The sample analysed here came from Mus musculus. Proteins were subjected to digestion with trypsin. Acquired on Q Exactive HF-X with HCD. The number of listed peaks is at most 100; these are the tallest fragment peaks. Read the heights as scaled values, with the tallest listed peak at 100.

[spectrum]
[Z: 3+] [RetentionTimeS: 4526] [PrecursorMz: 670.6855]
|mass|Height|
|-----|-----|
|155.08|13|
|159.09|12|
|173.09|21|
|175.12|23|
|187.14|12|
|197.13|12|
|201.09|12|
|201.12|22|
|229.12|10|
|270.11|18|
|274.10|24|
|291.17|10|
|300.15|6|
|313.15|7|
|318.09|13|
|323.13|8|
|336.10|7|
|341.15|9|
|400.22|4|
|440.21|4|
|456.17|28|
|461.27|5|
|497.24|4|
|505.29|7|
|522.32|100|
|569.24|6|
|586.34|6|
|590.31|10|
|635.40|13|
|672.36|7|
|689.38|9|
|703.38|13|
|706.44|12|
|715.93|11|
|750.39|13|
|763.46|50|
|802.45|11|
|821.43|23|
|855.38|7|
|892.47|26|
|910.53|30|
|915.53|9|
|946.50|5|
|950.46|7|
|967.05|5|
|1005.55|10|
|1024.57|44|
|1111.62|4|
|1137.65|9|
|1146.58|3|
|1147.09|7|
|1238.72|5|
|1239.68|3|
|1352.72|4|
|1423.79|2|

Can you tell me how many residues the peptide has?
Length: 19 residues.

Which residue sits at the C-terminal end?
Arginine (R)

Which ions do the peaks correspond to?
y1 +R: 175.12
y4 +PHL: 522.32
y5 +I: 635.40
y6 +A: 706.44
y7 +G: 763.46
y8 +F: 910.53
y9 +N: 1024.57
y10 +L: 1137.65
y11 +T: 1238.72
y13 +AN: 1423.79
b2 +EA: 201.09
y4-NH3: 505.29
y13-H2O²⁺: 703.38
b3-H2O: 270.11
b4-H2O: 341.15
b5-H2O: 456.17
b9-H2O: 855.38
a2: 173.09
int(DL-CO): 201.12
int(DL): 229.12
int(SAD): 274.10
int(ADL): 300.15
int(LANT): 400.22

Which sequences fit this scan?
#1 EASADLANTLNFGAIPHLR (99%)

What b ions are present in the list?
b2.

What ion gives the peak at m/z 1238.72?
The peak at m/z 1238.72 is assigned to y11, which represents the last 11 residues (TLNFGAIPHLR), charge 1+.

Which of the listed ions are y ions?
y1, y4, y5, y6, y7, y8, y9, y10, y11 and y13.